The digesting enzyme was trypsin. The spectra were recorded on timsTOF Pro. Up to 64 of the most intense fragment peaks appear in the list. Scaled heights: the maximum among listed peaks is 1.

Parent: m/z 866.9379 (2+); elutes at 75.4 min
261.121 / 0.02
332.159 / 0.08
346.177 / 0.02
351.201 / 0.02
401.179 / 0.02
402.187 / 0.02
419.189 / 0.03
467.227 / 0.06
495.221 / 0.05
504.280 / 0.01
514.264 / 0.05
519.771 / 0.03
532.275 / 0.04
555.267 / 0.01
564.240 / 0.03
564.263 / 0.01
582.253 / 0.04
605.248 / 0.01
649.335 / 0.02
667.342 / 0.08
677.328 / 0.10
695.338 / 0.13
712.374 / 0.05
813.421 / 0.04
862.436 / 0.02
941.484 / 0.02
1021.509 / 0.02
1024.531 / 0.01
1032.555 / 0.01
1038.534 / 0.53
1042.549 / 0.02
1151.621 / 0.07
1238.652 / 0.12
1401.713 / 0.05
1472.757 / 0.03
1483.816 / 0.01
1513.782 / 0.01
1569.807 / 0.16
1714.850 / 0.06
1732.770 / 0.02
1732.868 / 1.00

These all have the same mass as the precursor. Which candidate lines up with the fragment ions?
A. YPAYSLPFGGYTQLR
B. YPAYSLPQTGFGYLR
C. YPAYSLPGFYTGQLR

(B)
Matching the b and y ions to the spectrum gives 13 for A, 16 for B and 13 for C.

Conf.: 0.99
Labelled peaks: 261.121 -> b2 | 332.159 -> b3 | 419.189 -> int PAYS | 467.227 -> a4 | 495.221 -> b4 | 519.771 -> y9++ | 532.275 -> int PAYSL | 564.240 -> b5-H2O | 582.253 -> b5 | 667.342 -> a6 | 677.328 -> b6-H2O | 695.338 -> b6 | 712.374 -> y6 | 813.421 -> y7 | 941.484 -> y8 | 1021.509 -> b9 | 1038.534 -> y9 | 1151.621 -> y10 | 1238.652 -> y11 | 1401.713 -> y12 | 1472.757 -> y13 | 1569.807 -> y14 | 1732.868 -> precursor